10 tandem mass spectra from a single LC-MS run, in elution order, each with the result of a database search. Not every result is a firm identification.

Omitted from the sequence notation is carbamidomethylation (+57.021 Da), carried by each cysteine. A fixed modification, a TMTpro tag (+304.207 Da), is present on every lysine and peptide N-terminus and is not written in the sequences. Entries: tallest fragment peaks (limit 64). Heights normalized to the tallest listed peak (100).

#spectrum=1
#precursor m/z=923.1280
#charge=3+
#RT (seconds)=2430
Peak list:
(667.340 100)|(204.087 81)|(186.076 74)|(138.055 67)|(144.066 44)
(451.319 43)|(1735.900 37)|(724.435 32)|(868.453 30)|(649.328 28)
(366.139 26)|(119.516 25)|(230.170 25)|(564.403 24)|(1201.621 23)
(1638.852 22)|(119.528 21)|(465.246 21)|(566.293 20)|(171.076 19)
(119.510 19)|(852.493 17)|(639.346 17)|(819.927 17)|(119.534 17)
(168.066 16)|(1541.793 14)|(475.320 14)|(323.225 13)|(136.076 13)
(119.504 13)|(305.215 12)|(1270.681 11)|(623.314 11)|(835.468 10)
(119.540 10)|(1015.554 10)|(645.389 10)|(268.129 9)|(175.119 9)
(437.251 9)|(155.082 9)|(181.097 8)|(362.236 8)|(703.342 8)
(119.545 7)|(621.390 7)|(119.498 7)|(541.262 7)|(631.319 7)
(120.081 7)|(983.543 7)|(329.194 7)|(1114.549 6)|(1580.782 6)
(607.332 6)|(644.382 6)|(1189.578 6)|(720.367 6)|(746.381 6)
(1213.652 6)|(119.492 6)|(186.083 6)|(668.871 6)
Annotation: 451.319 = y1+ +K | 564.403 = y2+ +L | 724.435 = y3+ +C | 852.493 = y4+ +Q | 1015.554 = y5+ +Y | 1213.652 = y7+ +PT | 607.332 = y7++ | 1270.681 = y8+ +G | 1541.793 = y11+ +PSS | 1638.852 = y12+ +P | 819.927 = y12++ | 1735.900 = y13+ +P | 868.453 = y13++ | 465.246 = b1+ +C | 566.293 = b2+ +T | 667.340 = b3+ +T | 1189.578 = b9+ | 835.468 = y4-NH3+ | 649.328 = b3-H2O+ | 746.381 = b4-H2O+ | 1114.549 = b8-H2O+ | 437.251 = a1+ | 639.346 = a3+ | 138.055 = HexNAc fragment oxonium | 144.066 = HexNAc fragment oxonium | 168.066 = HexNAc-2H2O oxonium | 186.076 = HexNAc-H2O oxonium | 204.087 = HexNAc oxonium | 366.139 = HexHexNAc oxonium | 1201.621 = Y0++ | 155.082 = internal-GP | 136.076 = imm(Y) | 305.215 = tag ion
Putative peptide: CTTPPPSSGPTYQCLK + O-linked sugar of composition HexNAc1Hex1 (+365.132 Da) (site open)
P(correct): 90%

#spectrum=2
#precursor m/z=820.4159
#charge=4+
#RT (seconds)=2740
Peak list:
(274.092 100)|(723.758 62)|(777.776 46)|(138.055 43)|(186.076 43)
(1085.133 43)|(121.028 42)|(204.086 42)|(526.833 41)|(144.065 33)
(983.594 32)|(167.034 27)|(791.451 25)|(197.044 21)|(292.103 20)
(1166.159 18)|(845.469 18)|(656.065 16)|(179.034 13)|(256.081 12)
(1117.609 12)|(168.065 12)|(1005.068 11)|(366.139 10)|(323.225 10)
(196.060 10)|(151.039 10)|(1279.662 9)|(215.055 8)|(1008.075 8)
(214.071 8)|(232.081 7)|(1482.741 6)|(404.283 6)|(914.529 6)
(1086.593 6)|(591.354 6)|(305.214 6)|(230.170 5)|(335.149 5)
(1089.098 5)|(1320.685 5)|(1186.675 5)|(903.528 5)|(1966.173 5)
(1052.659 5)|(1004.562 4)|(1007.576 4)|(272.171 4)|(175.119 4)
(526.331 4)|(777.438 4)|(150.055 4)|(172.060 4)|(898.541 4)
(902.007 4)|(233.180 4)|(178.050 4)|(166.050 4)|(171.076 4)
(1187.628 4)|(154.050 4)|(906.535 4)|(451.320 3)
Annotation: 175.119 = y1+ +R | 272.171 = y2+ +P | 914.529 = y8+ | 404.283 = b1+ +V | 1052.659 = b4+ +KTD | 526.833 = b4++ | 591.354 = b5++ +E | 138.055 = HexNAc fragment oxonium | 144.065 = HexNAc fragment oxonium | 168.065 = HexNAc-2H2O oxonium | 186.076 = HexNAc-H2O oxonium | 204.086 = HexNAc oxonium | 274.092 = NeuAc-H2O oxonium | 292.103 = NeuAc oxonium | 366.139 = HexHexNAc oxonium | 656.065 = Y0+++ | 723.758 = Y1+++ | 983.594 = Y0++ | 1085.133 = Y1++ | 1966.173 = Y0+ | 305.214 = tag ion
Putative peptide: VKTDEVVTLTPR + O-linked sugar of composition HexNAc2Hex2NeuAc2 (+1312.455 Da) (site open)
P(correct): 90%

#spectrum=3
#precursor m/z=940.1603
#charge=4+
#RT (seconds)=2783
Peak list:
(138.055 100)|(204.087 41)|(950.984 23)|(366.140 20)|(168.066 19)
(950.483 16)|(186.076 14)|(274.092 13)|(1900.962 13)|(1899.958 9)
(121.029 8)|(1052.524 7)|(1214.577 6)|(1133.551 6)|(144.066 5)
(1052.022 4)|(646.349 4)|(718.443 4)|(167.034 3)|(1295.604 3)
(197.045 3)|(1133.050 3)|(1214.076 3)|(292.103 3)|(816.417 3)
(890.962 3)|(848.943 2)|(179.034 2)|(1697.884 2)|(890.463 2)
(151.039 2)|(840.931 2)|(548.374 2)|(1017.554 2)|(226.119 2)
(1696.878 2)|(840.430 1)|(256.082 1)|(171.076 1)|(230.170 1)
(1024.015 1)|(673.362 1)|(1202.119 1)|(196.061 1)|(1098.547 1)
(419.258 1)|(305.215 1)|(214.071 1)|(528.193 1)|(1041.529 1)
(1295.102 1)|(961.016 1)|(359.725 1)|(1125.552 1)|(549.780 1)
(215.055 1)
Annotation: no ion series assigned
Putative peptide: unknown

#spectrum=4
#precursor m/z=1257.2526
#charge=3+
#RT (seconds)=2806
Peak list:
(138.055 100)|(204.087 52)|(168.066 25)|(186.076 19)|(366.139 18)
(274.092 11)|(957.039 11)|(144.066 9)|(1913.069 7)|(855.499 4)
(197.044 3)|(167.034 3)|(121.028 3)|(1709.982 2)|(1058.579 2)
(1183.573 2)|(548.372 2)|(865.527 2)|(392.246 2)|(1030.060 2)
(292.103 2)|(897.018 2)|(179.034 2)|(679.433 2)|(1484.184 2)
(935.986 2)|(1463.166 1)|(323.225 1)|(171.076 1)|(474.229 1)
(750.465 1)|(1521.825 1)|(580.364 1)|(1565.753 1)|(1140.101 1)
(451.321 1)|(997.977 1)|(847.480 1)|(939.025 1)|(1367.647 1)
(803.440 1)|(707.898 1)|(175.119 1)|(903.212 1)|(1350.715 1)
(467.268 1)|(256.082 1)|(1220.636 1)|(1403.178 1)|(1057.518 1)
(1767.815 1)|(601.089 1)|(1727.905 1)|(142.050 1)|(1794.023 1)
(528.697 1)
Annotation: 451.321 = y1+ +K | 580.364 = y2+ +E | 679.433 = y3+ +V | 865.527 = y5+ +SV | 392.246 = b1+ +S | 138.055 = HexNAc fragment oxonium | 144.066 = HexNAc fragment oxonium | 168.066 = HexNAc-2H2O oxonium | 186.076 = HexNAc-H2O oxonium | 204.087 = HexNAc oxonium | 274.092 = NeuAc-H2O oxonium | 292.103 = NeuAc oxonium | 366.139 = HexHexNAc oxonium | 855.499 = Y0++ | 957.039 = Y1++ | 1030.060 = Y1+Fuc++ | 1058.579 = Y2++ | 1220.636 = Y4++ | 1709.982 = Y0+ | 1913.069 = Y1+
Putative peptide: SPEN[Glycan:HexNAc4Hex5Fuc1NeuAc1]ISVVEK
P(correct): 90%

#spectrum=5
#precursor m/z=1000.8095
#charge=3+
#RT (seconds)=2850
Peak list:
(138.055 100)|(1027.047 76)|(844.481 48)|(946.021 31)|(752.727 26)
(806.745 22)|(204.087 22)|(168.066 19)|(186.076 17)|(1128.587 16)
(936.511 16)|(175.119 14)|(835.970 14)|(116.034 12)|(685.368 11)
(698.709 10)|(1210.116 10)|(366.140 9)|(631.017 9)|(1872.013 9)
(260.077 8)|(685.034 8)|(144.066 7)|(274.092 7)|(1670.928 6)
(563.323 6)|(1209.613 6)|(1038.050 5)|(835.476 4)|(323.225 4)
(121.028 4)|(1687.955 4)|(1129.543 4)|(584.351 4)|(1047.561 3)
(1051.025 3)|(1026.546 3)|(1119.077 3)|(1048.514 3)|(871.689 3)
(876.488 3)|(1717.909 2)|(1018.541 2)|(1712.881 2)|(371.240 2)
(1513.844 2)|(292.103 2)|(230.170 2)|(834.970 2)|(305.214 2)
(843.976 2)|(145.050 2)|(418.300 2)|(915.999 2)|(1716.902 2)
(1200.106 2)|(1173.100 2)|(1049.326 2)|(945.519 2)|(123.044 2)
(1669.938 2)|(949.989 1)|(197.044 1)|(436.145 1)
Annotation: 175.119 = y1+ +R | 371.240 = y3+ +PV | 584.351 = y5+ +VN | 418.300 = b1+ +L | 1513.844 = b10+ | 138.055 = HexNAc fragment oxonium | 144.066 = HexNAc fragment oxonium | 168.066 = HexNAc-2H2O oxonium | 186.076 = HexNAc-H2O oxonium | 204.087 = HexNAc oxonium | 274.092 = NeuAc-H2O oxonium | 292.103 = NeuAc oxonium | 366.140 = HexHexNAc oxonium | 563.323 = Y0+++ | 631.017 = Y1+++ | 844.481 = Y0++ | 946.021 = Y1++ | 1687.955 = Y0+ | 305.214 = tag ion
Putative peptide: LWS[Glycan:O-HexNAc2Hex2NeuAc2]RQEVNPVR
P(correct): 90%

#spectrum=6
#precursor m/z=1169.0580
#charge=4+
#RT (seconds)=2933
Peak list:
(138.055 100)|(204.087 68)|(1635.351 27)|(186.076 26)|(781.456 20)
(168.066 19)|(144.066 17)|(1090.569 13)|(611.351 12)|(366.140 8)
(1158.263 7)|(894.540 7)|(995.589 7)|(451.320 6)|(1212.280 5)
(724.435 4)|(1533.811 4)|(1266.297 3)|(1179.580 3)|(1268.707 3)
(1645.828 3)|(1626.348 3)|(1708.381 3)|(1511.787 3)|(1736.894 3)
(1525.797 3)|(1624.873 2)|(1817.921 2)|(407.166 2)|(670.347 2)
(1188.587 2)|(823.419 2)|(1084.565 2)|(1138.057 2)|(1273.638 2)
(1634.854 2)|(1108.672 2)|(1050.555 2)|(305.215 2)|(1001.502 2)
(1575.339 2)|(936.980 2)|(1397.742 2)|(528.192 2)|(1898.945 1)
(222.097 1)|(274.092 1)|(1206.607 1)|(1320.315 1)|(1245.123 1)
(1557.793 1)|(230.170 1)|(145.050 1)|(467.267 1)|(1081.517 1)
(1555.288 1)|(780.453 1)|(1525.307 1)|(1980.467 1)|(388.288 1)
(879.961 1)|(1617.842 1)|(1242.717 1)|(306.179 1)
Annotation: 451.320 = y1+ +K | 611.351 = y2+ +C | 306.179 = y2++ | 724.435 = y3+ +L | 781.456 = y4+ +G | 894.540 = y5+ +L | 995.589 = y6+ +T | 1108.672 = y7+ +L | 1268.707 = y8+ +C | 1397.742 = y9+ +E | 1511.787 = y10+ +N | 1624.873 = y11+ +I | 138.055 = HexNAc fragment oxonium | 144.066 = HexNAc fragment oxonium | 168.066 = HexNAc-2H2O oxonium | 186.076 = HexNAc-H2O oxonium | 204.087 = HexNAc oxonium | 366.140 = HexHexNAc oxonium | 528.192 = Hex2HexNAc oxonium | 1090.569 = Y1+++ | 1158.263 = Y2+++ | 1212.280 = Y3+++ | 1266.297 = Y4+++ | 1320.315 = Y5+++ | 1533.811 = Y0++ | 1635.351 = Y1++ | 1708.381 = Y1+Fuc++ | 1736.894 = Y2++ | 1817.921 = Y3++ | 1898.945 = Y4++ | 305.215 = tag ion
Putative peptide: RLNLTHCQDINECLTLGLCK, carrying an N-glycan of composition HexNAc4Hex4Fuc1 (+1606.587 Da) at an undetermined site
P(correct): 90%

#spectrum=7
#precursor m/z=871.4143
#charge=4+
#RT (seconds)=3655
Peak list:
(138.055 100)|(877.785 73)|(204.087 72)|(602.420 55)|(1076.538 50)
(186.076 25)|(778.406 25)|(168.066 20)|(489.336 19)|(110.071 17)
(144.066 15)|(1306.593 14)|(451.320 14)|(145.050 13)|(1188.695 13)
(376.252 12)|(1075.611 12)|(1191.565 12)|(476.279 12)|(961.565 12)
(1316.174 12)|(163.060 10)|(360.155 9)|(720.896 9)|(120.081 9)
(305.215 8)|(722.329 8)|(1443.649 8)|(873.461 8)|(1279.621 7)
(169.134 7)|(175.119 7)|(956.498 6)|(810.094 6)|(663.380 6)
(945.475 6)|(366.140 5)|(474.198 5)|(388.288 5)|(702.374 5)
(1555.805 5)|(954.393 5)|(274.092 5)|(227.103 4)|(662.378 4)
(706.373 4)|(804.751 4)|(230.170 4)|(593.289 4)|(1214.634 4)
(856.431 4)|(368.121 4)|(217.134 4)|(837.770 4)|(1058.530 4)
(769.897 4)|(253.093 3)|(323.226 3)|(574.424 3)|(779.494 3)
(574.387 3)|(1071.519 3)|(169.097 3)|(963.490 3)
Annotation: 175.119 = y1+ +R | 873.461 = y7+ | 376.252 = b1+ +A | 489.336 = b2+ +L | 602.420 = b3+ +L | 961.565 = b6+ +PFD | 1075.611 = b7+ +N | 1188.695 = b8+ +L | 663.380 = b9++ +H | 720.896 = b10++ +D | 1555.805 = b11+ +D | 778.406 = b11++ | 963.490 = b14++ +PCL | 856.431 = y7-NH3+ | 769.897 = b11-NH3++ | 574.424 = a3+ | 138.055 = HexNAc fragment oxonium | 144.066 = HexNAc fragment oxonium | 168.066 = HexNAc-2H2O oxonium | 186.076 = HexNAc-H2O oxonium | 204.087 = HexNAc oxonium | 366.140 = HexHexNAc oxonium | 810.094 = Y0+++ | 877.785 = Y1+++ | 945.475 = Y2+++ | 1214.634 = Y0++ | 1316.174 = Y1++ | 253.093 = internal-HD | 360.155 = internal-PFD | 368.121 = internal-HDD | 474.198 = internal-PFDN | 110.071 = imm(H) | 120.081 = imm(F) | 305.215 = tag ion
Putative peptide: ALLPFDNLHDDPCLLTN[Glycan:HexNAc2Hex4]R
P(correct): 90%

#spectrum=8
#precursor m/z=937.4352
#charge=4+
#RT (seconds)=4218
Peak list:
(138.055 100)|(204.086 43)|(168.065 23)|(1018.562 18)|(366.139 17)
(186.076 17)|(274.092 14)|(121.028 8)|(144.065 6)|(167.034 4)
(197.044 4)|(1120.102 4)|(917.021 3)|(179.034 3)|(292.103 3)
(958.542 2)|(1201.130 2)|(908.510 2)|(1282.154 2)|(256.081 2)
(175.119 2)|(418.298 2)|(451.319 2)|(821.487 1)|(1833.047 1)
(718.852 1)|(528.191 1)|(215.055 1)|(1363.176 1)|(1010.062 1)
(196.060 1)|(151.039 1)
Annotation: no ion series assigned
Putative peptide: no peptide assigned

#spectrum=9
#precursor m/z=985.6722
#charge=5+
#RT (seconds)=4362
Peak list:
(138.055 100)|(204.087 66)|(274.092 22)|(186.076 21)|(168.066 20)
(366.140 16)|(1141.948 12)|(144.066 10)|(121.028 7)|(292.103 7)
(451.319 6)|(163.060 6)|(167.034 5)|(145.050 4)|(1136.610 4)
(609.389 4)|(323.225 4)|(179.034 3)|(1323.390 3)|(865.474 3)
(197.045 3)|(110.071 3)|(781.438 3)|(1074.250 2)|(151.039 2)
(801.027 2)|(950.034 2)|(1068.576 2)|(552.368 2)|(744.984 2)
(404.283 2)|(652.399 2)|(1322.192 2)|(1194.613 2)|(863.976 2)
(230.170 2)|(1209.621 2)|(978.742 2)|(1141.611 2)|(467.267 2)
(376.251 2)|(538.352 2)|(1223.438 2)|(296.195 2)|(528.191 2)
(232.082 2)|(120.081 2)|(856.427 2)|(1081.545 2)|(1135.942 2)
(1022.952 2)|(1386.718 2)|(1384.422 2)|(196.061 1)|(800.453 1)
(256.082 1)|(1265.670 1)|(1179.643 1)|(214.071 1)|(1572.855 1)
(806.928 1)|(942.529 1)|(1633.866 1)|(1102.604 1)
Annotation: 451.319 = y1+ +K | 538.352 = y2+ +S | 652.399 = y3+ +N | 781.438 = y4+ +E | 800.453 = y11++ | 950.034 = y13++ +WL | 376.251 = b1+ +A | 865.474 = b5+ | 1081.545 = b7+ +TD | 138.055 = HexNAc fragment oxonium | 144.066 = HexNAc fragment oxonium | 168.066 = HexNAc-2H2O oxonium | 186.076 = HexNAc-H2O oxonium | 204.087 = HexNAc oxonium | 366.140 = HexHexNAc oxonium | 528.191 = Hex2HexNAc oxonium | 1074.250 = Y0+++ | 1141.948 = Y1+++ | 110.071 = imm(H) | 120.081 = imm(F)
Putative peptide: AFENVTDLQWLILDHNLLENSK with an N-glycan of about 1703 Da, composition not settled, taking the precursor as the M+1 isotope peak
P(correct): 90%

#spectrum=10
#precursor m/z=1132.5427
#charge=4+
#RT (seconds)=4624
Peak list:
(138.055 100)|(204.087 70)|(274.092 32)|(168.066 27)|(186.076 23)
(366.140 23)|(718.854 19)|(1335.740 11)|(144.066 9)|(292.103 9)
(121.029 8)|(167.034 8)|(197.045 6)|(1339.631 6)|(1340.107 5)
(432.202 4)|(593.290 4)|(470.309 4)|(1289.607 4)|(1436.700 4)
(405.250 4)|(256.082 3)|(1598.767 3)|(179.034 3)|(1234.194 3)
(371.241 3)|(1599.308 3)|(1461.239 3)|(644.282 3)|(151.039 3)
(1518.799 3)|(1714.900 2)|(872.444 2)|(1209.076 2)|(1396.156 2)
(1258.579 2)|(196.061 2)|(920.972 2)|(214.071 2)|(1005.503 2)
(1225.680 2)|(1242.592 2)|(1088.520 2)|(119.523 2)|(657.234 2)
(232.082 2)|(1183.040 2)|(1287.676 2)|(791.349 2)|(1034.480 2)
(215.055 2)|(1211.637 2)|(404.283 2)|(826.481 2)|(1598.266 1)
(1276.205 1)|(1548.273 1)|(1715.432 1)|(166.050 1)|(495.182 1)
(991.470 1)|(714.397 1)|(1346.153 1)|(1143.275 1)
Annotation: 371.241 = y3+ +PVR | 470.309 = y4+ +V | 826.481 = y7+ +LQD | 404.283 = b1+ +V | 138.055 = HexNAc fragment oxonium | 144.066 = HexNAc fragment oxonium | 168.066 = HexNAc-2H2O oxonium | 186.076 = HexNAc-H2O oxonium | 204.087 = HexNAc oxonium | 274.092 = NeuAc-H2O oxonium | 292.103 = NeuAc oxonium | 366.140 = HexHexNAc oxonium | 657.234 = HexHexNAcNeuAc oxonium | 1234.194 = Y0++ | 1335.740 = Y1++ | 1599.308 = Y4++
Putative peptide: VSNQTLSLFFTVLQDVPVR carrying about 2060 Da of N-glycan of unsettled composition
P(correct): 90%

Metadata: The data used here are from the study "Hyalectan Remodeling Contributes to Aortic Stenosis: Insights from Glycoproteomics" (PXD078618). The material is from Homo sapiens. The sample: material: aortic valve leaflet; extract: guanidine HCl extract, glycopeptide enriched (HILIC-Z); multiplexed groups: control valve, noncalcified and calcified regions of diseased valve, pooled reference. The proteins were cleaved with trypsin. These are HCD spectra acquired on Orbitrap Ascend.